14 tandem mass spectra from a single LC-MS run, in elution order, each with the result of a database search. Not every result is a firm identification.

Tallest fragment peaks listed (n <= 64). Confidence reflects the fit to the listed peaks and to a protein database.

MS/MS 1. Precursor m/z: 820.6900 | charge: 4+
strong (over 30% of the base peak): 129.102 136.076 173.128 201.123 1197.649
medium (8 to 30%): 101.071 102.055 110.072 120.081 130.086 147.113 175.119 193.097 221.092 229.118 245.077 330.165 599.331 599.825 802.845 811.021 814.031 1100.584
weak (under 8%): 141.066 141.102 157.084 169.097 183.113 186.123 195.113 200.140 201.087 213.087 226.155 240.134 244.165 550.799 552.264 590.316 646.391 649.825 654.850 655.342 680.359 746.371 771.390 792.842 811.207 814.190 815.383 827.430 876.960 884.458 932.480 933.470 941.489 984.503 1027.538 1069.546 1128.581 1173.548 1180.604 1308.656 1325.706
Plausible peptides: {"TVEVAEGEAVRTPQSVTAKQPPEIDKKNEK with an M+1 precursor": "90%"}
Monoisotopic mass: 3277.7154 Da; Protein's organism: Homo sapiens
Peak identities: 147.11 y1 +K, 646.39 y5, 1100.58 y9, 550.80 y9++, 1197.65 y10 +P, 599.33 y10++, 1325.71 y11 +Q, 201.12 b2 +TV, 330.17 b3 +E, 815.38 b8, 827.43 b16++, 129.10 y1-H2O, 130.09 y1-NH3, 1180.60 y10-NH3, 590.32 y10-H2O++, 1308.66 y11-NH3, 654.85 y11-NH3++, 183.11 b2-H2O, 173.13 a2, 195.11 int(PP), 200.14 int(AK), 201.09 int(AE), 229.12 int(VE), 552.26 int(PPEID), 680.36 int(PPEIDK), 101.07 Q immonium, 102.06 E immonium

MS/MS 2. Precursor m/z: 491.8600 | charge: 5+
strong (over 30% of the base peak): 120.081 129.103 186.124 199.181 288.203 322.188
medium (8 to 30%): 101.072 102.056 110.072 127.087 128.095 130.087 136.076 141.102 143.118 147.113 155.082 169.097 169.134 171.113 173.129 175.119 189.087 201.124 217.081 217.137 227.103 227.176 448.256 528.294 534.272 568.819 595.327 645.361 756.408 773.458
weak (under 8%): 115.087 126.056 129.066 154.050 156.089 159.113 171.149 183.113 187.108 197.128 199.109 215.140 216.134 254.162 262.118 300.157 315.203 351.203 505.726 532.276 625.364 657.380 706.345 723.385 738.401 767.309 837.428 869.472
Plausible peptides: {"N(deam)VSEELDRTPPEVSKKLEDIR": "85%"}
Monoisotopic mass: 2454.2602 Da; Protein's organism: Homo sapiens
Peak identities: 175.12 y1 +R, 288.20 y2 +I, 532.28 y4 +ED, 645.36 y5 +L, 773.46 y6 +K, 657.38 y11++, 187.11 a2, 102.06 E immonium

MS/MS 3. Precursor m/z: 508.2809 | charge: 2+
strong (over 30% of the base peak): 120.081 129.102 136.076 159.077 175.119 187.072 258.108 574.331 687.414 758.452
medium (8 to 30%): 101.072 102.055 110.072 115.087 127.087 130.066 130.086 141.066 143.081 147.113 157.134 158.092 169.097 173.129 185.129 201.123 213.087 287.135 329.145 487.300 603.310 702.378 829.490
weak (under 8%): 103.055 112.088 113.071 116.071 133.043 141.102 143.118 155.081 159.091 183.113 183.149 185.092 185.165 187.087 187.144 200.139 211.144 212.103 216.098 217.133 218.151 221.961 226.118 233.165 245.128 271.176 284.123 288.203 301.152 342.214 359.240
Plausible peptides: {"N(deam)AAALSQALR": "99%"}
Monoisotopic mass: 1014.5458 Da; Protein's organism: Homo sapiens
Peak identities: 175.12 y1 +R, 288.20 y2 +L, 359.24 y3 +A, 487.30 y4 +Q, 574.33 y5 +S, 687.41 y6 +L, 758.45 y7 +A, 829.49 y8 +A, 187.07 b2 +N(deam)A, 258.11 b3 +A, 329.15 b4 +A, 158.09 y1-NH3, 271.18 y2-NH3, 342.21 y3-NH3, 159.08 a2, 301.15 a4, 115.09 int(AA-CO), 143.08 int(AA), 157.13 int(AL-CO), 173.13 int(LS-CO), 183.11 int(LS-H2O), 185.13 int(AL), 201.12 int(LS), 216.10 int(SQ), 287.14 int(SQA), 101.07 Q immonium, 112.09 R-NH3 immonium

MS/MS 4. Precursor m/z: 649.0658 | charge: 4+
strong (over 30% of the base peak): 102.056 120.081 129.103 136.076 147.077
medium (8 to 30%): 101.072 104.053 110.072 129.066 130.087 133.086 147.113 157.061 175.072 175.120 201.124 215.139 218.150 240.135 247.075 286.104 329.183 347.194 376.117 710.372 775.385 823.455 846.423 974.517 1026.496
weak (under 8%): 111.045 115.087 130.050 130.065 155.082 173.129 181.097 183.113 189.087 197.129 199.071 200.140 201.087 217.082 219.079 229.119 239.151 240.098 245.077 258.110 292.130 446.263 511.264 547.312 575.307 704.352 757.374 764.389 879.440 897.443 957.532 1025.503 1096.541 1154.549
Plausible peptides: {"SSEFYRVTTEQYQKAAEEVEAK": "90%"}
Monoisotopic mass: 2592.2344 Da; Protein's organism: Homo sapiens
Peak identities: 147.11 y1 +K, 218.15 y2 +A, 347.19 y3 +E, 446.26 y4 +V, 575.31 y5 +E, 704.35 y6 +E, 775.39 y7 +A, 846.42 y8 +A, 974.52 y9 +K, 175.07 b2 +SS, 129.10 y1-H2O, 130.09 y1-NH3, 200.14 y2-H2O, 201.12 y2-NH3, 329.18 y3-H2O, 757.37 y7-H2O, 157.06 b2-H2O, 286.10 b3-H2O, 147.08 a2, 189.09 int(SE-CO), 199.07 int(SE-H2O), 201.09 int(AE), 217.08 int(SE), 229.12 int(EV), 240.10 int(EQ-H2O), 258.11 int(EQ), 292.13 int(QY), 101.07 Q immonium, 102.06 E immonium, 120.08 F immonium, 136.08 Y immonium

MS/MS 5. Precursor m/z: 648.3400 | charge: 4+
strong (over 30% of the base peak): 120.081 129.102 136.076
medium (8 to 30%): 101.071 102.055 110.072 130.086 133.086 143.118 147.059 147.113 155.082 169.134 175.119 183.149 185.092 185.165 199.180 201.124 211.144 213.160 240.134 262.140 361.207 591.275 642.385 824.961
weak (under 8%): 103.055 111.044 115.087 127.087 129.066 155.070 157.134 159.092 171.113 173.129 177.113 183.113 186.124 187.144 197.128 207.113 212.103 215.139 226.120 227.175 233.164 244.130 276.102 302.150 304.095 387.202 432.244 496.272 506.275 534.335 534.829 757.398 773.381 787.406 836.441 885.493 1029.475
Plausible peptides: {"(carb)-VLMEKEFPGFLENQKDPLAVDK": "90%"}
Monoisotopic mass: 2589.3149 Da; Protein's organism: Homo sapiens
Peak identities: 147.11 y1 +K, 262.14 y2 +D, 361.21 y3 +V, 432.24 y4 +A, 642.39 y6 +PL, 757.40 y7 +D, 885.49 y8 +K, 506.28 y13+++, 787.41 y14++ +G, 387.20 b3 +(carb)-VLM, 773.38 b6 +EKE, 129.10 y1-H2O, 130.09 y1-NH3, 244.13 y2-H2O, 115.09 a1, 302.15 int(FPG), 496.27 int(PLAVD), 101.07 Q immonium, 102.06 E immonium, 120.08 F immonium

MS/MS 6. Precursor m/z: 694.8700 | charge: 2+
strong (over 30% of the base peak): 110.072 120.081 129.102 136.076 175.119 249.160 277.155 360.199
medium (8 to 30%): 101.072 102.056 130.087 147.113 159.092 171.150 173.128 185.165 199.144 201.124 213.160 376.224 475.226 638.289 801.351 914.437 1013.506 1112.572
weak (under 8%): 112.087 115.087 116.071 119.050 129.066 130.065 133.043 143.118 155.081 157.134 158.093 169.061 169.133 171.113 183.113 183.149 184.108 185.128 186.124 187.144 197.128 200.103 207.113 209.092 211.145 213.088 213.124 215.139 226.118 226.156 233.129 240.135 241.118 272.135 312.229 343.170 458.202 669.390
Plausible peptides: {"YLVVLYYN(deam)ANR": "90%"}
Monoisotopic mass: 1387.7136 Da; Protein's organism: Homo sapiens
Peak identities: 175.12 y1 +R, 360.20 y3 +AN, 475.23 y4 +N(deam), 638.29 y5 +Y, 801.35 y6 +Y, 914.44 y7 +L, 1013.51 y8 +V, 1112.57 y9 +V, 277.16 b2 +YL, 376.22 b3 +V, 158.09 y1-NH3, 272.14 y2-NH3, 343.17 y3-NH3, 458.20 y4-NH3, 249.16 a2, 171.15 int(VV-CO), 185.17 int(LV-CO), 199.14 int(VV), 213.16 int(LV), 312.23 int(LVV), 112.09 R-NH3 immonium, 136.08 Y immonium

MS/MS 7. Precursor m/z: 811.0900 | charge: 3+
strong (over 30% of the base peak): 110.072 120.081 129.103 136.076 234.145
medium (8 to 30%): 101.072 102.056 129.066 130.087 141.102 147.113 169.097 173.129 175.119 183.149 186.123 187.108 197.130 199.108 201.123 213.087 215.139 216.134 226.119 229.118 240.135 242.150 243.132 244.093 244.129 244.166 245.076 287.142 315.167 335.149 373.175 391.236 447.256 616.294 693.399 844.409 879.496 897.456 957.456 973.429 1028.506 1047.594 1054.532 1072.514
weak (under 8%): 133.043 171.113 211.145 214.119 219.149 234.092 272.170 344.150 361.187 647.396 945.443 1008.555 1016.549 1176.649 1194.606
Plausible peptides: {"SGVEKDLDEVLQTHSVFVNVSK with an M+1 precursor": "90%"}
Monoisotopic mass: 2429.2438 Da; Protein's organism: Homo sapiens
Peak identities: 147.11 y1 +K, 234.15 y2 +S, 447.26 y4 +NV, 693.40 y6 +FV, 879.50 y8 +SV, 1016.55 y9 +H, 244.13 b3 +SGV, 373.18 b4 +E, 616.29 b6 +KD, 844.41 b8 +LD, 1072.51 b10 +EV, 129.10 y1-H2O, 130.09 y1-NH3, 226.12 b3-H2O, 216.13 a3, 361.19 int(FVN), 101.07 Q immonium, 102.06 E immonium, 110.07 H immonium, 120.08 F immonium

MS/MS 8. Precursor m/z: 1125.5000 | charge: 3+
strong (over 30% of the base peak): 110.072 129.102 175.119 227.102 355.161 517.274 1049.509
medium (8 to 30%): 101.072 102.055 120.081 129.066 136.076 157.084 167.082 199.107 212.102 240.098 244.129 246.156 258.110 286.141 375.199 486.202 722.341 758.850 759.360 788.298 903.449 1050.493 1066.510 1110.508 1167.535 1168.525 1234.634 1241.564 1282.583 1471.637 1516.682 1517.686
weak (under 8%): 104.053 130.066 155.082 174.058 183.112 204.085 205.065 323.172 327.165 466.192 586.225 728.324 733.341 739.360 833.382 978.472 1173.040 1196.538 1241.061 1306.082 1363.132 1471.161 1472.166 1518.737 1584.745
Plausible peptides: {"(carb)-MEPEQMLEGQTQVAENPHSEYGLTDNVER": "90%"}
Monoisotopic mass: 3373.4827 Da; Protein's organism: Homo sapiens
Peak identities: 175.12 y1 +R, 517.27 y4 +NVE, 733.34 y6 +TD, 903.45 y8 +GL, 1066.51 y9 +Y, 1282.58 y11 +SE, 1516.68 y13 +PH, 758.85 y13++, 355.16 int(PEQ), 486.20 int(PEQM), 728.32 int(PEQMLE), 101.07 Q immonium, 102.06 E immonium, 104.05 M immonium, 110.07 H immonium, 136.08 Y immonium, 1517.69 y13 M+1

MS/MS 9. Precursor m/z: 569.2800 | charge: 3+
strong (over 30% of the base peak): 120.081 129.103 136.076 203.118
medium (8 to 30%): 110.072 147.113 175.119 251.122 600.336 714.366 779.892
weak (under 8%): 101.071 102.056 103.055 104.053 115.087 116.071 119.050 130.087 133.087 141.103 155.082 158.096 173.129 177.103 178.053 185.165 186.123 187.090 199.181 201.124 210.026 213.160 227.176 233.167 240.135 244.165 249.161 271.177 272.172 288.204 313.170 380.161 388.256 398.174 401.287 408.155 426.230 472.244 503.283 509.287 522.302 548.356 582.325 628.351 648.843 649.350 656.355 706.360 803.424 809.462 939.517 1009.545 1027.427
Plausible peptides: {"FMMMRAENFFILR": "90%"}
Monoisotopic mass: 1704.8302 Da; Protein's organism: Homo sapiens
Peak identities: 175.12 y1 +R, 288.20 y2 +L, 401.29 y3 +I, 548.36 y4 +F, 809.46 y6 +NF, 1009.55 y8 +AE, 648.84 y10++ +MR, 714.37 y11++ +M, 779.89 y12++ +M, 271.18 y2-NH3, 251.12 a2, 102.06 E immonium, 104.05 M immonium, 120.08 F immonium

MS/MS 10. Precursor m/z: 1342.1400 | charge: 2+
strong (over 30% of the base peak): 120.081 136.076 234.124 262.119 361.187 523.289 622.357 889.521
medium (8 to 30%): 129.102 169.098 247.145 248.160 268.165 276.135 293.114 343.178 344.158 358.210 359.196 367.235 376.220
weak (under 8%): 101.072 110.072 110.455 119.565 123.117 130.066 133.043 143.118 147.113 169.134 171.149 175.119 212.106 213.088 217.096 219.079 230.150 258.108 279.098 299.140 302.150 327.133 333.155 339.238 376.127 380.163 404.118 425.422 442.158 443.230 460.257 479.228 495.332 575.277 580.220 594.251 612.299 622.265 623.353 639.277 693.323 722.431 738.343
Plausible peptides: {"NFVVDYYETSSLC(cam)SQPAVVFQTK with an M+1 precursor": "85%", "NFVVDYYETSSLC(cam)SQ(deam)PAVVFQTK": "5%"}
Either deamidation, or the instrument picked a heavier isotope.
Monoisotopic mass: 2681.2683 Da
Peak identities (best match): 147.11 y1 +K, 248.16 y2 +T, 376.22 y3 +Q, 523.29 y4 +F, 622.36 y5 +V, 889.52 y8 +PAV, 262.12 b2 +NF, 361.19 b3 +V, 460.26 b4 +V, 575.28 b5 +D, 738.34 b6 +Y, 129.10 y1-H2O, 230.15 y2-H2O, 358.21 y3-H2O, 359.20 y3-NH3, 343.18 b3-H2O, 344.16 b3-NH3, 443.23 b4-NH3, 234.12 a2, 169.10 int(PA), 247.15 int(FV), 268.17 int(PAV), 276.14 int(FQ), 279.10 int(DY), 293.11 int(YE), 299.14 int(YY-CO), 327.13 int(YY), 367.24 int(PAVV), 376.13 int(C(cam)SQ), 101.07 Q immonium, 120.08 F immonium, 133.04 C(cam) immonium, 136.08 Y immonium

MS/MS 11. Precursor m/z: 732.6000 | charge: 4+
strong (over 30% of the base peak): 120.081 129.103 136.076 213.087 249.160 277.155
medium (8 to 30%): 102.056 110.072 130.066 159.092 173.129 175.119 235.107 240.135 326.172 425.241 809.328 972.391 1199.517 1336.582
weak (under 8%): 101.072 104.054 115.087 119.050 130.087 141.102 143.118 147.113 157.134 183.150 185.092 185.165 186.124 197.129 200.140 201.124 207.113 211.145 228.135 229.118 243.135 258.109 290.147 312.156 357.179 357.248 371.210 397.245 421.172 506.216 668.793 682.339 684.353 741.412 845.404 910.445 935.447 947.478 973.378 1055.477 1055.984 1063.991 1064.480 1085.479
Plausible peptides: {"YLVPDLVQ(deam)EYIEKHNLYSSESEDR": "65%", "YLVPDLVQEYIEKHNLYSSESEDR with an M+1 precursor": "25%"}
Either deamidation, or the instrument picked a heavier isotope.
Protein's organism: Homo sapiens
Peak identities (best match): 175.12 y1 +R, 290.15 y2 +D, 506.22 y4 +SE, 809.33 y7 +SSE, 972.39 y8 +Y, 1085.48 y9 +L, 1199.52 y10 +N, 1336.58 y11 +H, 668.79 y11++, 935.45 y15++, 1064.48 y17++ +Q(deam)E, 277.16 b2 +YL, 1055.48 y17-H2O++, 249.16 a2, 185.09 int(PD-CO), 197.13 int(VP), 200.14 int(NL-CO), 201.12 int(DL-CO), 213.09 int(PD), 228.14 int(NL), 229.12 int(DL), 243.14 int(IE), 312.16 int(VPD), 326.17 int(PDL), 425.24 int(LVPD), 102.06 E immonium, 110.07 H immonium, 136.08 Y immonium, 1055.98 y17-H2O++ M+1

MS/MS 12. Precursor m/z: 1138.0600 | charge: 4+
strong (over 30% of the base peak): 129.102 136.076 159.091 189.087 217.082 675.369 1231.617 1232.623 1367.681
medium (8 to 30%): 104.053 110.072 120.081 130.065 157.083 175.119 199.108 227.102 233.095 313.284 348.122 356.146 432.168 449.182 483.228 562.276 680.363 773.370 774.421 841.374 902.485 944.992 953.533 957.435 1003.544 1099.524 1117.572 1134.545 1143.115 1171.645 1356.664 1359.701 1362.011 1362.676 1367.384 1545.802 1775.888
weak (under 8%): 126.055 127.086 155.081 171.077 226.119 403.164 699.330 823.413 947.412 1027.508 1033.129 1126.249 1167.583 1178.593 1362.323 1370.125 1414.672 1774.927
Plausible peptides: {"SEMTPEELQKREEEEFNTGPLSVLTQ(deam)SVKNNTQVLINC(cam)R": "80%", "SEMTPEELQKREEEEFN(deam)TGPLSVLTQSVKNNTQVLINC(cam)R": "5%"}
The fragments leave the site open.
Protein's organism: Homo sapiens
Peak identities (best match): 175.12 y1 +R, 562.28 y4 +INC(cam), 675.37 y5 +L, 774.42 y6 +V, 902.49 y7 +Q, 1003.54 y8 +T, 1117.57 y9 +N, 1231.62 y10 +N, 1359.70 y11 +K, 680.36 y11++, 1545.80 y13 +SV, 1775.89 y15 +TQ(deam), 944.99 y16++ +L, 1143.12 y20++, 1171.65 y21++ +G, 1126.25 y29+++, 217.08 b2 +SE, 348.12 b3 +M, 1367.68 b36+++, 432.17 y3-NH3, 189.09 a2, 127.09 int(GP-CO), 155.08 int(GP), 199.11 int(TP), 227.10 int(PE), 233.10 int(MT), 356.15 int(PEE), 104.05 M immonium, 120.08 F immonium, 1232.62 y10 M+1

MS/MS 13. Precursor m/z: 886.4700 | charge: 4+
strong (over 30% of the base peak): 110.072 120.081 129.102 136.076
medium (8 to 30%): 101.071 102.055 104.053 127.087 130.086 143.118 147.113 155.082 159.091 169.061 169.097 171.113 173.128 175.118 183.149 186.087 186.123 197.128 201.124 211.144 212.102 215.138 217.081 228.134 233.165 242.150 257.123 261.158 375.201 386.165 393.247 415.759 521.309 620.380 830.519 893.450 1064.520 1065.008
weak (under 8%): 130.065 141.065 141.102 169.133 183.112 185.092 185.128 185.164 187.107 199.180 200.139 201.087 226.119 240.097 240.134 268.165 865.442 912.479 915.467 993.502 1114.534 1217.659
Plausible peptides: {"ANAEYMSPSGKVPFIHVGNQVVSELGPIVQFVK with an M+1 precursor": "80%", "ANAEYMSPSGKVPFIHVGN(deam)QVVSELGPIVQFVK": "5%"}
Protein's organism: Homo sapiens
Peak identities (best match): 147.11 y1 +K, 393.25 y3 +FV, 197.13 y3++, 521.31 y4 +Q, 261.16 y4++, 620.38 y5 +V, 830.52 y7 +PI, 415.76 y7++, 186.09 b2 +AN, 257.12 b3 +A, 386.17 b4 +E, 1064.52 b20++, 129.10 y1-H2O, 130.09 y1-NH3, 169.06 b2-NH3, 240.10 b3-NH3, 268.17 int(LGP), 375.20 int(VQF), 101.07 Q immonium, 102.06 E immonium, 104.05 M immonium, 110.07 H immonium, 120.08 F immonium, 136.08 Y immonium

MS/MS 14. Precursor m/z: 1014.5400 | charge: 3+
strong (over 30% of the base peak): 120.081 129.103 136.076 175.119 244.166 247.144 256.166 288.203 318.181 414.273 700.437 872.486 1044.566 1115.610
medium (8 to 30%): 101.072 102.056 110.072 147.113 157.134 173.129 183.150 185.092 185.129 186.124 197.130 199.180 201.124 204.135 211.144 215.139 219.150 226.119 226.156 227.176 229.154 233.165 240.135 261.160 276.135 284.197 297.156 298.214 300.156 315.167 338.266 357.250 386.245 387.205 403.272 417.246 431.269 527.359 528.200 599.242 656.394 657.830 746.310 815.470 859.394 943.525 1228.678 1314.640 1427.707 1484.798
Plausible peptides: {"AAIISAEGDSKAAELIAN(deam)SLATAGDGLIELR": "75%", "AAIISAEGDSKAAELIANSLATAGDGLIELR with an M+1 precursor": "10%"}
Either deamidation, or the instrument picked a heavier isotope.
Protein's organism: Homo sapiens
Peak identities (best match): 175.12 y1 +R, 288.20 y2 +L, 417.25 y3 +E, 700.44 y6 +GLI, 815.47 y7 +D, 872.49 y8 +G, 943.53 y9 +A, 1044.57 y10 +T, 1115.61 y11 +A, 1228.68 y12 +L, 256.17 b3 +AAI, 657.83 b14++, 284.20 int(GLI), 298.21 int(AII), 300.16 int(IAN(deam)), 102.06 E immonium

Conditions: Material from Homo sapiens was analysed. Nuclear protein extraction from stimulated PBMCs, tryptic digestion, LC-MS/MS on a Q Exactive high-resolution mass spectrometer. The sample: material: peripheral blood mononuclear cells; treatment: inflammatory stimulation; extract: nuclear proteins; method: Q Exactive LC-MS/MS. Enzyme used for proteolysis: trypsin. The method of fragmentation was HCD.